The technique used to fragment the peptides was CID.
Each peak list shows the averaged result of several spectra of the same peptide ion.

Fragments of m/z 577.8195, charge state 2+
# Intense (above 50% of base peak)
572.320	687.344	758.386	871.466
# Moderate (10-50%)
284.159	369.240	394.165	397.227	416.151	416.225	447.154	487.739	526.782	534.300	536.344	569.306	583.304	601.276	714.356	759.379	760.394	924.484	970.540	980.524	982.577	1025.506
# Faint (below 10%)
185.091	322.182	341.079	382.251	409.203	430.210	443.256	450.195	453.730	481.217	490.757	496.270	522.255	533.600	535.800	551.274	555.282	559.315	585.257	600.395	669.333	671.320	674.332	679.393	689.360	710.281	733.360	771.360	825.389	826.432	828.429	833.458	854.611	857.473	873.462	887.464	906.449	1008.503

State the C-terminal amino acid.
Arginine, written R.

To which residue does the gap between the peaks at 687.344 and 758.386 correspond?
Spacing 71.042 -> alanine (A), residue mass 71.037.

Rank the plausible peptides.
{"SPVIAN[+0.9840]HLFR": "confident, 99%"}

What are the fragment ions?
y(2) = 322.182 | y(4) = 572.320 | y(5) = 687.344 | y(6) = 758.386 | y(7) = 871.466 | y(8) = 970.540 | y(9)++ = 534.300 | b(2) = 185.091 | b(3) = 284.159 | b(6) = 583.304 | b(8) = 833.458 | b(9) = 980.524 | b(9)++ = 490.757 | y(4)-NH3 = 555.282 | parent-NH3++ = 569.306 | internal PVIAN[+0.9840] = 496.270 | y(6) isotope = 759.379 | y(6) 2nd isotope = 760.394

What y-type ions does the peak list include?
y2, y4, y5, y6, y7, y8 and y9.

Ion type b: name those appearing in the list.
b2, b3, b6, b8 and b9.

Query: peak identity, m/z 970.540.
That peak, m/z 970.540, is y(8): the last 8 residues (VIANHLFR), charge 1+.

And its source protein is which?
Acetolactate synthase 1, chloroplastic (ALS1, Q41768), residues 101 to 110; number of other genes with the same peptide: 1.